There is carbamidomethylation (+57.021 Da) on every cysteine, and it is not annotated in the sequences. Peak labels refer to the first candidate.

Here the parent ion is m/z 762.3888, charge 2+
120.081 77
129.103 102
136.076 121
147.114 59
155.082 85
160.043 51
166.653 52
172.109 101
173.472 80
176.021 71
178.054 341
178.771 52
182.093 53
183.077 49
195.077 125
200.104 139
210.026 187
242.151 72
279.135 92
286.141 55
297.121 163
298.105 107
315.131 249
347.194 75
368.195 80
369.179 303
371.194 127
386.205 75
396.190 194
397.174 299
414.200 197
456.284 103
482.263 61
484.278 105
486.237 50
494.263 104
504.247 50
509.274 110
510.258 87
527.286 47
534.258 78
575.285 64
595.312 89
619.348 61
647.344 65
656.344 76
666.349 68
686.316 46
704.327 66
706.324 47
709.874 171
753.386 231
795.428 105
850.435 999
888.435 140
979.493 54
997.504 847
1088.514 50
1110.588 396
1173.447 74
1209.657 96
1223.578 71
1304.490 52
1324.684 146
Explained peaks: F immonium 120.081, y1-H2O 129.103, y1 147.114, a2 172.109, b2-H2O 182.093, b2-NH3 183.077, b2 200.104, internal-ADV 286.141, b3-H2O 297.121, b3-NH3 298.105, b3 315.131, y3 347.194, a4 386.205, b4-H2O 396.190, b4-NH3 397.174, b4 414.200, y4 494.263, internal-PSATF 504.247, b5-H2O 509.274, b5-NH3 510.258, b5 527.286, internal-PSATFA 575.285, y5 595.312, b6-H2O 656.344, y6 666.349, y7 753.386, y8 850.435, y9-H2O 979.493, y9 997.504, y10 1110.588, y11 1209.657, y12 1324.684
Call: QADVIFPSATFAEK, probability 99%
Formula: C70H106N16O22
Calculated mass: 1522.7668 Da
Protein's organism: Kuenenia stuttgartiensis
Measured neutral mass: 1522.763 Da

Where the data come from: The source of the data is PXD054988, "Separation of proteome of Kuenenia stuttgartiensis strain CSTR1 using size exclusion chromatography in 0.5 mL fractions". Organism: Candidatus Kuenenia stuttgartensis. The enzyme used for digestion was trypsin. Fragmentation was carried out by HCD, with Orbitrap Fusion as the instrument.